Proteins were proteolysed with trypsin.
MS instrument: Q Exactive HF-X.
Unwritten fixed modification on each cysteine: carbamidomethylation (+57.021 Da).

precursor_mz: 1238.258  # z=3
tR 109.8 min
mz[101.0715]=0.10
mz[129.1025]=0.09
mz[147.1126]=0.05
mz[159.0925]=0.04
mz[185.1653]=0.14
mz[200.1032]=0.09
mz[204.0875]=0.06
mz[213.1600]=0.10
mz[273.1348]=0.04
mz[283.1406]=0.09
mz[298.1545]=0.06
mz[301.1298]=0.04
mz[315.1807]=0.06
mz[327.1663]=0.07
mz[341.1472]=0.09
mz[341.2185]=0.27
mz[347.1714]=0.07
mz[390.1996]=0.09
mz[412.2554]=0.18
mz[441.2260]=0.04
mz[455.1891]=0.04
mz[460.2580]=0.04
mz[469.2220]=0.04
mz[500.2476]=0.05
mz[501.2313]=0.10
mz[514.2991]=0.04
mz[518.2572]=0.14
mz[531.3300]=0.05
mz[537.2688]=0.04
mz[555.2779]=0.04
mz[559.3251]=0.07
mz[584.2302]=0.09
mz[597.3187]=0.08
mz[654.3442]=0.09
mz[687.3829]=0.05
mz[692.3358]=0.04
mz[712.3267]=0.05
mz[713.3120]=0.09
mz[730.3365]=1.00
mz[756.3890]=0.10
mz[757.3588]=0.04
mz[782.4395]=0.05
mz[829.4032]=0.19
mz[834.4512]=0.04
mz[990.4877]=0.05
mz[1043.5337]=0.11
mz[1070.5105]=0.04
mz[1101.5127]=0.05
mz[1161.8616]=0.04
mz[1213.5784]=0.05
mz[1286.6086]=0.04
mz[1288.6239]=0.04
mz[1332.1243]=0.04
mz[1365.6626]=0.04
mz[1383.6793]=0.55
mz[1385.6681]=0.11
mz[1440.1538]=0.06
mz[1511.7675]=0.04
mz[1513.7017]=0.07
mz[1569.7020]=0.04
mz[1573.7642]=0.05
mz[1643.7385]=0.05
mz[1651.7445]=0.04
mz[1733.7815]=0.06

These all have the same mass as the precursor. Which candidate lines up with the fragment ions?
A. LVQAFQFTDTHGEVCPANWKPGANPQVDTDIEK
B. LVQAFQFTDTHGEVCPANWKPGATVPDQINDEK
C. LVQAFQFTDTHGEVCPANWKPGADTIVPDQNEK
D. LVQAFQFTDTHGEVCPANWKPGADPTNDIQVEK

C

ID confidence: 0.99
Assigned peaks:
mz,ion
147.1126,y1
390.1996,y3
518.2572,y4
730.3365,y6
829.4032,y7
1043.5337,y9
1286.6086,y12
1383.6793,y13
692.3358,y13(2+)
1511.7675,y14
756.3890,y14(2+)
990.4877,y18(2+)
1070.5105,y19(2+)
1332.1243,y24(2+)
1440.1538,y26(2+)
1513.7017,y27(2+)
213.1600,b2
341.2185,b3
412.2554,b4
559.3251,b5
687.3829,b6
834.4512,b7
1288.6239,b11
1573.7642,b14
1733.7815,b15
1101.5127,b19(2+)
129.1025,y1-H2O
500.2476,y4-H2O
501.2313,y4-NH3
712.3267,y6-H2O
713.3120,y6-NH3
1365.6626,y13-H2O
185.1653,a2
531.3300,a5
200.1032,int(QA)
273.1348,int(NW-CO)
283.1406,int(PAN)
301.1298,int(NW)
315.1807,int(WK)
341.1472,int(PDQ)
347.1714,int(QAF)
455.1891,int(TDTH)
469.2220,int(PANW)
555.2779,int(PGADTI)
584.2302,int(PDQNE)
597.3187,int(PANWK)
101.0715,Imm-Q
159.0925,Imm-W